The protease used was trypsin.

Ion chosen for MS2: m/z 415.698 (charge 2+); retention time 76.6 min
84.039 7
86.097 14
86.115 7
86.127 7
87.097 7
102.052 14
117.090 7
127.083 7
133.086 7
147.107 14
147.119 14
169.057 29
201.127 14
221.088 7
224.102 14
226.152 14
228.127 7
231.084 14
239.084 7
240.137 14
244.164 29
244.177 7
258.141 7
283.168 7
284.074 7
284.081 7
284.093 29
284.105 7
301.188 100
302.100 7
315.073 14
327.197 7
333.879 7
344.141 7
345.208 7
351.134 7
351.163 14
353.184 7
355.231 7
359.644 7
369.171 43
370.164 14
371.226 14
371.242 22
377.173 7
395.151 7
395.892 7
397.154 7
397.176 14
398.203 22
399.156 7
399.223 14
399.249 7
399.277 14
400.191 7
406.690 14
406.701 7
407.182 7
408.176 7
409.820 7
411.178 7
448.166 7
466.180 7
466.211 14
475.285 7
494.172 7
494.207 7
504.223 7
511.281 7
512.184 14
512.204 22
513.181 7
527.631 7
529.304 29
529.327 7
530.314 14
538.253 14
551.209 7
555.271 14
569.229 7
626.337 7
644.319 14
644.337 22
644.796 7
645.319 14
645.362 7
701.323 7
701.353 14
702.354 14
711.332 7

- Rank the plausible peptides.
  EGDLDGPK
Confidence: 0.99
Lower-ranked matches: none

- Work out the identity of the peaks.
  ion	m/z
L/I immonium	86.10
a1	102.05
y1	147.11
b2-H2O	169.06
y2-H2O	226.15
y2	244.16
b3-H2O	284.09
y3	301.19
b3	302.10
DLD internal	344.14
y7++	351.16
b4-H2O	397.18
y4-H2O	398.20
precursor-H2O++	406.69
precursor-NH3++	407.18
y5-H2O	511.28
b5-H2O	512.20
y5	529.30
y5 M+1	530.31
b6-H2O	569.23
y6-H2O	626.34
y6	644.32
y7	701.35